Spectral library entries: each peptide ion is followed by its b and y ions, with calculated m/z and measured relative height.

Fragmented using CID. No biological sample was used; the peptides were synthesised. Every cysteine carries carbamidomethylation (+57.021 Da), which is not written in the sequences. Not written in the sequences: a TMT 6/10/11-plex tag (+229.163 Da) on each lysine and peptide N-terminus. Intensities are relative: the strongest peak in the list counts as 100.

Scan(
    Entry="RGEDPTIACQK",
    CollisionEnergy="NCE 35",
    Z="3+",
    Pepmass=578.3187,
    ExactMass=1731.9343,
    data=[(344.185, 100, "b4^2"), (1046.587, 37, "y7"), (535.296, 14, "b8^2"), (664.365, 11, "y3"), (735.402, 11, "y4"), (286.671, 10, "b3^2"), (687.362, 9, "b4"), (376.276, 8, "y1"), (499.777, 8, "b7^2"), (504.334, 8, "y2"), (523.797, 8, "y7^2"), (443.293, 5, "b2"), (615.311, 5, "b9^2"), (679.340, 3, "b10^2"), (332.686, 2, "y3^2"), (998.547, 2, "b7"), (386.271, 1, "b1"), (424.747, 1, "y5^2"), (848.486, 1, "y5"), (885.463, 1, "b6"), (1069.584, 1, "b8")]
)

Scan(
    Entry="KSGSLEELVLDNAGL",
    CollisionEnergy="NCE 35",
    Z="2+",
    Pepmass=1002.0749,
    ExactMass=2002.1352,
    data=[(815.477, 100, "b11^2"), (908.017, 92, "b13^2"), (701.383, 60, "y7"), (872.498, 59, "b12^2"), (651.887, 42, "b8^2"), (936.528, 37, "b14^2"), (757.963, 26, "b10^2"), (595.345, 25, "b7^2"), (1401.835, 19, "b9"), (1302.767, 11, "b8"), (1060.640, 8, "b6"), (1189.683, 8, "b7"), (587.428, 5, "b1"), (931.598, 5, "b5"), (1514.919, 5, "b10"), (602.314, 4, "y6"), (814.467, 3, "y8"), (818.514, 3, "b4"), (943.509, 2, "y9"), (1629.946, 2, "b11"), (674.460, 1, "b2")]
)

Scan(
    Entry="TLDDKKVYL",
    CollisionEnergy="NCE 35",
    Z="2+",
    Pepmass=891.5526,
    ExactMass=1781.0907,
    data=[(744.474, 100, "b7^2"), (826.005, 98, "b8^2"), (674.356, 76, "b4"), (1108.749, 76, "y5"), (554.878, 69, "y5^2"), (612.392, 63, "y6^2"), (559.329, 55, "b3"), (1223.776, 46, "y6"), (694.939, 44, "b6^2"), (726.447, 10, "y8^2"), (1338.803, 9, "y7"), (751.492, 8, "y4"), (669.905, 7, "y7^2"), (1451.887, 7, "y8"), (331.218, 6, "b1"), (1031.614, 6, "b5"), (444.302, 5, "b2"), (394.234, 2, "y3"), (376.249, 1, "y4^2"), (516.310, 1, "b5^2")]
)